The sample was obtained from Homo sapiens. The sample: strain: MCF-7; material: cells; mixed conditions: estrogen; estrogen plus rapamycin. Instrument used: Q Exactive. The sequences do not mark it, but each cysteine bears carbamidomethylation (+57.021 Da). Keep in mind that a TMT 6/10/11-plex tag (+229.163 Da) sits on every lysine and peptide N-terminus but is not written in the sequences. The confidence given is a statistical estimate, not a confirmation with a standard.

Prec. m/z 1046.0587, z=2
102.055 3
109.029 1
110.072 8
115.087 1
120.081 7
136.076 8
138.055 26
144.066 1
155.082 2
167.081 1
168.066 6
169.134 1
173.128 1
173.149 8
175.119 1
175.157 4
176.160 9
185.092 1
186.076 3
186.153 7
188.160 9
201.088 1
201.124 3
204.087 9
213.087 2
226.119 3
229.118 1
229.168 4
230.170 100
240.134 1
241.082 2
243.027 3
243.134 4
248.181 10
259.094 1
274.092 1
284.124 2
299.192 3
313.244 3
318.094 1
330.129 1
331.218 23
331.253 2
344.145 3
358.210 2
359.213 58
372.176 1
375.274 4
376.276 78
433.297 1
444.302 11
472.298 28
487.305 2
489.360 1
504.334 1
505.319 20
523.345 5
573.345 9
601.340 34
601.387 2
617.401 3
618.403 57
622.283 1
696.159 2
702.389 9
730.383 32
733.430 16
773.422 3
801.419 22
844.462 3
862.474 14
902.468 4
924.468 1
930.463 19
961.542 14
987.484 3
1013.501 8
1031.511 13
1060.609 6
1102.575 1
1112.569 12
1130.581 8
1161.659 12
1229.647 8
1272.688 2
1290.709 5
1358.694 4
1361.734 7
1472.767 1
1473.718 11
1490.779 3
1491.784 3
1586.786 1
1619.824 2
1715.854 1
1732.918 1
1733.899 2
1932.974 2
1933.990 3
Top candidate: EYPSRVAFT[Phospho]LLEK
Confidence in the match: 0.55
Could also be: EYPS[Phospho]RVAFTLLEK (prob. 0.30)
Assigned peaks for the first candidate: 102.055 immonium E; 120.081 immonium F; 136.076 immonium Y; 167.081 PS-H2O internal; 185.092 PS internal; 230.170 cleaved tag; 243.134 LE internal; 331.218 a1; 359.213 b1; 376.276 y1; 487.305 y2-H2O; 505.319 y2; 601.340 b3-H2O; 601.387 y3-NH3; 618.403 y3; 844.462 b5-H2O; 862.474 b5; 961.542 b6; 1112.569 y7-H2O; 1130.581 y7; 1161.659 b8-H2O; 1229.647 y8; 1472.767 y10; 1473.718 b10; 1586.786 b11; 1715.854 b12; 1732.918 y12; 1733.899 y12 iso1